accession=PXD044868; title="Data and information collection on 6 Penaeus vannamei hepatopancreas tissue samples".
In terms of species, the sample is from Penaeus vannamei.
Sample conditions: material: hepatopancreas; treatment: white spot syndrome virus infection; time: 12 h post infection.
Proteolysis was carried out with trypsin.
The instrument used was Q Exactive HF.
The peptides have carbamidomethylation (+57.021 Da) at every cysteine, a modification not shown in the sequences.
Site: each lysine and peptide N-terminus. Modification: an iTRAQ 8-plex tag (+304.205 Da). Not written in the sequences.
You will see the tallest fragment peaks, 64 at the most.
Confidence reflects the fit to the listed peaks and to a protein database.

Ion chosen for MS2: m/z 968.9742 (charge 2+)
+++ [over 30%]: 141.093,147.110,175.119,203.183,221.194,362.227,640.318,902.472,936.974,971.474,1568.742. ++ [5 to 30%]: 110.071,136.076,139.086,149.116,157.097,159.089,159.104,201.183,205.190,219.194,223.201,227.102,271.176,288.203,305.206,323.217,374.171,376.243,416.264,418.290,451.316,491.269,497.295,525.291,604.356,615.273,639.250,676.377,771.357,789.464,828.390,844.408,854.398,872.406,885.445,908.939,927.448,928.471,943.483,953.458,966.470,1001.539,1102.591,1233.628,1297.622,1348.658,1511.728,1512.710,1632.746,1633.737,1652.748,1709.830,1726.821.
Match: GYDMTVPEFSAM[Oxidation]IR (leaning); else GYDMTVP[Oxidation]EFSAMIR (doubtful)
These differ only in where the modification sits.
Source protein: DUF885 domain-containing protein (C7M84_006195, A0A423TFI1) | Residues: 351-364 | Organism: Penaeus vannamei
Annotation, assuming the first: 136.076 = Y immonium, 175.119 = y1, 271.176 = y2-NH3, 288.203 = y2, 362.227 = b1, 374.171 = int(PEF), 497.295 = a2, 525.291 = b2, 640.318 = b3, 676.377 = y6-CH4SO, 771.357 = b4, 844.408 = a5, 854.398 = b5-H2O, 872.406 = b5, 902.472 = y8-CH4SO, 936.974 = prec-CH4SO++, 943.483 = a6, 953.458 = b6-H2O, 966.470 = y8, 971.474 = b6, 1001.539 = y9-CH4SO, 1233.628 = y11-CH4SO, 1297.622 = y11